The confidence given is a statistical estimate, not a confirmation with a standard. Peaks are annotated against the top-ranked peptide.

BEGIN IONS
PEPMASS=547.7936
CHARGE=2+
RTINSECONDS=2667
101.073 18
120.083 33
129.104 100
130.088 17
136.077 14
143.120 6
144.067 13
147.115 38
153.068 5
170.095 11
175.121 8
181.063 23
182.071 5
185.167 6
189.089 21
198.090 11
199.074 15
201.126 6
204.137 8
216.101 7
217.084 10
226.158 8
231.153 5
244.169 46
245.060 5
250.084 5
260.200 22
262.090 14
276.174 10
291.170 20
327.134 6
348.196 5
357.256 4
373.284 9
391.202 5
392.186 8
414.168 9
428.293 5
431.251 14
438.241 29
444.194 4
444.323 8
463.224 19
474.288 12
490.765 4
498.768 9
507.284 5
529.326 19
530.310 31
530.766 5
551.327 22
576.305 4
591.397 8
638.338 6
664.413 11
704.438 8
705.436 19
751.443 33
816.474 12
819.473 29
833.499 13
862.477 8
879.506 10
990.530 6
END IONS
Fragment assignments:
y1 +K 147.115
y2 +L 260.200
y3 +L 373.284
y4 +A 444.323
y5 +F 591.397
y6 +N 705.436
y7 +Q 833.499
b2 +NM(ox) 262.090
y1-H2O 129.104
y1-NH3 130.088
y7-NH3 816.474
b2-CH4SO 198.090
b2-NH3 245.060
imm Q 101.073
imm F 120.083
Sequences that fit: {"NM(ox)QNFALLK": 0.99}
Mods: oxidation on M2
Formula: C48H79N13O14S
Calculated monoisotopic mass: 1093.5590 Da
Bond coverage: 7 of 8
Measured neutral mass: 1093.573 Da
Order not shown by the fragments: N1-M2
Looks chimeric with: FKDYIALPK/2 at m/z 547.82, with y2 244.169, b2 276.174, y3 357.256, b3 391.202, y4 428.293, y7 819.473

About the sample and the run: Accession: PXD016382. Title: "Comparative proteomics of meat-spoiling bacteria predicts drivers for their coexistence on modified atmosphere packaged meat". The sample: material: bacterial cells; medium: meat simulation medium; time: exponential growth phase. Proteins were cut into peptides with trypsin. Fragmentation was carried out by HCD, with Q Exactive HF-X as the instrument.